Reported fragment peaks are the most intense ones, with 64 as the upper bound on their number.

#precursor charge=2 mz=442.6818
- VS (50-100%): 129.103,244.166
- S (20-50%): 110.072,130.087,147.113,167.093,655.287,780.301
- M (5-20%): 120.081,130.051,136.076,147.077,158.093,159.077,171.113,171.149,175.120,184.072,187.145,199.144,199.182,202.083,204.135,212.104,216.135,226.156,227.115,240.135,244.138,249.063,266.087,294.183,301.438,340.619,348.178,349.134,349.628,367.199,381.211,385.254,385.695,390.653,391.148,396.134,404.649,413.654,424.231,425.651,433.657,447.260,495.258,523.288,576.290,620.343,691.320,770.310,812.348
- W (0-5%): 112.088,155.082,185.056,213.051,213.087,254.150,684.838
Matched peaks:
120.081: immonium F
129.103: y1-H2O+
130.087: y1-NH3+
147.113: y1+
202.083: a2+
213.051: b2-NH3+
294.183: y2+
381.211: y3+
495.258: y4+
655.287: y5+
770.310: y6+
Candidate sequences:
  NDC(+57.02)NSFK [99%]
PTMs: carbamidomethylation on C3 | Monoisotopic mass: 883.3494 Da | Precursor error: -0.4 ppm | Share of listed intensity explained: 29% | Protein match: trypsin (LOC137489056, A0AB32TCW8) | Position in protein: 87-93 | Observed mass: 883.349 Da

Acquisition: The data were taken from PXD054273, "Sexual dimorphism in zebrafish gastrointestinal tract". The specimen is from Danio rerio. Sample conditions: material: gastrointestinal tract. Enzymatic digestion was performed using trypsin. Which instrument and fragmentation? Q Exactive HF and HCD.